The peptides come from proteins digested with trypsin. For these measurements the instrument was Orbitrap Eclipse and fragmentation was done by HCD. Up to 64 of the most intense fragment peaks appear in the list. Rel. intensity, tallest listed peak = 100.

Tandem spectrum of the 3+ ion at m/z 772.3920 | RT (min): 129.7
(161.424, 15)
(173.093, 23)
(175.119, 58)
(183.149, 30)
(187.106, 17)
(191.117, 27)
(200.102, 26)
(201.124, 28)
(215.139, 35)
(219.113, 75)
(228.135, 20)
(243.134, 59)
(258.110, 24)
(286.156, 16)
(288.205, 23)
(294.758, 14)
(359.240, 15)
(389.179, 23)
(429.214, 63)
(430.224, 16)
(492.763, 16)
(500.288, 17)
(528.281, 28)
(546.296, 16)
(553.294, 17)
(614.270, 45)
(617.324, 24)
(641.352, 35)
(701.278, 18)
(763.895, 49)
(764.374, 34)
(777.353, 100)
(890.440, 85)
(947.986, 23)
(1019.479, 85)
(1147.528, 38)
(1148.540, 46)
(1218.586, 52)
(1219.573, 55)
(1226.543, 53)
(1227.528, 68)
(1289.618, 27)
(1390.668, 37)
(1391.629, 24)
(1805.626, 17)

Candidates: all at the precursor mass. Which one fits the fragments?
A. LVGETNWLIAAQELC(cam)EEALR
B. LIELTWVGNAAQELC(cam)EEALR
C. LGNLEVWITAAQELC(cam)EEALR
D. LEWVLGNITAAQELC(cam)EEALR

LEWVLGNITAAQELC(cam)EEALR, choice D. Ion matches (b and y): 11 for A, 11 for B, 12 for C and 15 for D.

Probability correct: 99%
Fragment matches:
  173.09 TA internal
  175.12 y1
  200.10 AQ internal
  215.14 a2
  228.14 NI internal
  243.13 b2
  258.11 QE internal
  286.16 WV internal
  288.21 y2
  359.24 y3
  389.18 y6 2+
  429.21 b3
  500.29 a4
  528.28 b4
  617.32 y5
  777.35 y6
  890.44 y7
  1019.48 y8
  1147.53 y9
  1148.54 y9 isotope
  1218.59 y10
  1289.62 y11
  1390.67 y12